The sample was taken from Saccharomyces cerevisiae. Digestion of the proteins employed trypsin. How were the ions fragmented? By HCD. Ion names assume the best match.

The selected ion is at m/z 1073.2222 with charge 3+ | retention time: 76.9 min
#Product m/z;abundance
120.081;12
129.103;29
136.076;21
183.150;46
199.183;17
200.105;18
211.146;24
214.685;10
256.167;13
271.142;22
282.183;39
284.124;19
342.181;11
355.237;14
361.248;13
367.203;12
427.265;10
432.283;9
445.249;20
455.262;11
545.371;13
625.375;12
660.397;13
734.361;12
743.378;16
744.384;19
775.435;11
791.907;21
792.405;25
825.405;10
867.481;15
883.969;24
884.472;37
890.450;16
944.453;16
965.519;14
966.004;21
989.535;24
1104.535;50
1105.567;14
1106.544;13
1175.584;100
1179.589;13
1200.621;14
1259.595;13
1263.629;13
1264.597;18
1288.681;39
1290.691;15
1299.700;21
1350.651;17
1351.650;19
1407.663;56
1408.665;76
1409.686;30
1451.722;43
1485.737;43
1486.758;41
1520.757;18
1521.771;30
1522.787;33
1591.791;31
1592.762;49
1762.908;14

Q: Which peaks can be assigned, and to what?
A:
mz,ion
361.248,y3 +TIK
432.283,y4 +A
545.371,y5 +L
660.397,y6 +D
775.435,y7 +D
890.450,y8 +D
989.535,y9 +V
1104.535,y10 +D
1175.584,y11 +A
1288.681,y12 +I
1451.722,y13 +Y
1522.787,y14 +A
1200.621,b11
1299.700,b12 +V
1485.737,b14 +GE
743.378,b14(2+)
791.907,b15(2+) +P
883.969,b17(2+) +IA
965.519,b18(2+) +Y
129.103,y1-18
734.361,b14-18(2+)
1106.544,b21-17(2+)
199.183,a2
282.183,PIA internal
284.124,GEP internal
445.249,PIAY internal
136.076,Y immonium
792.405,b15(2+) iso1
884.472,b17(2+) iso1

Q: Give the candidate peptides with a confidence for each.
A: ILKDEGSKDVDVGEPIAYIADVDDDLATIK
Conf.: secure
Other candidates: nothing close